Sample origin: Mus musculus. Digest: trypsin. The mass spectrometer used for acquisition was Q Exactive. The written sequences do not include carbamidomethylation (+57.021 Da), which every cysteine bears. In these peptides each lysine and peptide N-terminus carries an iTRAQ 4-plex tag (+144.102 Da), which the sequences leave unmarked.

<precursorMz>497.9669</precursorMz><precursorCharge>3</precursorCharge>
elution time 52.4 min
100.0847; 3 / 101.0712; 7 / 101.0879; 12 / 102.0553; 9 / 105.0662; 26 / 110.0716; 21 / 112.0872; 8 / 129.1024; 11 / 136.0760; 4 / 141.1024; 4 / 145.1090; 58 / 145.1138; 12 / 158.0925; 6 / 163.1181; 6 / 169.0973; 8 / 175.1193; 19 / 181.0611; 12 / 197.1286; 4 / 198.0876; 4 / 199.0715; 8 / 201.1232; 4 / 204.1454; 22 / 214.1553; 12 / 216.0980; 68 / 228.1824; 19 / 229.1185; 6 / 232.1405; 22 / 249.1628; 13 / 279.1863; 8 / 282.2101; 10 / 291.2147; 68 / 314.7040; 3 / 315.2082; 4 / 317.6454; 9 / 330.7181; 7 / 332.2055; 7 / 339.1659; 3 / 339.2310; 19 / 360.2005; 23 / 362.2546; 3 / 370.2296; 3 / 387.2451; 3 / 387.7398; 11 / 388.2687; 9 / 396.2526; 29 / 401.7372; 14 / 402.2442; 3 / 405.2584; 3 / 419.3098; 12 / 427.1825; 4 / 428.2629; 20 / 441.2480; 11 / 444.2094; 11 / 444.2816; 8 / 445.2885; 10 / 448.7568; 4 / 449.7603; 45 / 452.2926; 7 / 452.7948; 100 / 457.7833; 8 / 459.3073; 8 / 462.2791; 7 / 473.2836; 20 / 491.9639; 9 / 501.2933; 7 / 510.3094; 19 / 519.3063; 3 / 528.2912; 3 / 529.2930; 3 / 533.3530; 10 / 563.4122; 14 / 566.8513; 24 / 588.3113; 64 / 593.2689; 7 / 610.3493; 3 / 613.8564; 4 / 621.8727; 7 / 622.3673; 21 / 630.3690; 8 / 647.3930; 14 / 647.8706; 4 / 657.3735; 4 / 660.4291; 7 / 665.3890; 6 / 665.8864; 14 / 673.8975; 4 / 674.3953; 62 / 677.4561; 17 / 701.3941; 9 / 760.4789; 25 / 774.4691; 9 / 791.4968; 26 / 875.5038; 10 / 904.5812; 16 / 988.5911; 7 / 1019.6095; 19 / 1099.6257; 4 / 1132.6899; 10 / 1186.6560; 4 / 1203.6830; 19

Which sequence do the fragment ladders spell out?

The precursor sits at m/z 497.9669 with charge 3+, so the neutral mass is 1490.879 Da.

Beginning at water plus a proton (19.018), read the y ions from the C-terminus:
y1 291.2147: +272.1969 = K(+144.10)
y2 563.4122: +272.1975 = K(+144.10)
y3 677.4561: +114.0439 = N
y4 791.4968: +114.0407 = N
y5 904.5812: +113.0844 = L/I
y6 1019.6095: +115.0283 = D
y7 1132.6899: +113.0804 = L/I
From: last y ion; to: whole peptide (MH+); difference: 359.20 = perhaps N + T, or Q + S, after taking off the terminal +144.10 (order unknown)

b series, read from the N-terminus, beginning at a proton (1.007):
b1 232.1405: +231.1332 = S with the terminal +144.10
b2 360.2005: +128.0600 = Q
b3 473.2836: +113.0831 = L/I
b4 588.3113: +115.0277 = D
b5 701.3941: +113.0828 = L/I

With a calculated mass of 1490.878 Da, SQLDINNKK is the matched peptide. These steps cannot tell L from I.

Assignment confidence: very high
Annotation: Imm-Q 101.0712 | whole tag 145.1090 | LD-CO internal 201.1232 | a1 204.1454 | LD internal 229.1185 | b1 232.1405 | y2²⁺ 282.2101 | y1 291.2147 | y3-NH3²⁺ 330.7181 | a2 332.2055 | y3²⁺ 339.2310 | b2 360.2005 | NK internal 387.2451 | y4-NH3²⁺ 387.7398 | y4²⁺ 396.2526 | y5-NH3²⁺ 444.2816 | a3 445.2885 | y5²⁺ 452.7948 | b3 473.2836 | prec-H2O³⁺ 491.9639 | NNK internal 501.2933 | y6²⁺ 510.3094 | y2 563.4122 | y7²⁺ 566.8513 | b4 588.3113 | y8-H2O²⁺ 621.8727 | y8-NH3²⁺ 622.3673 | y3-NH3 660.4291 | y3 677.4561 | b5 701.3941 | y4-NH3 774.4691 | y4 791.4968 | y5 904.5812 | y6 1019.6095 | y7 1132.6899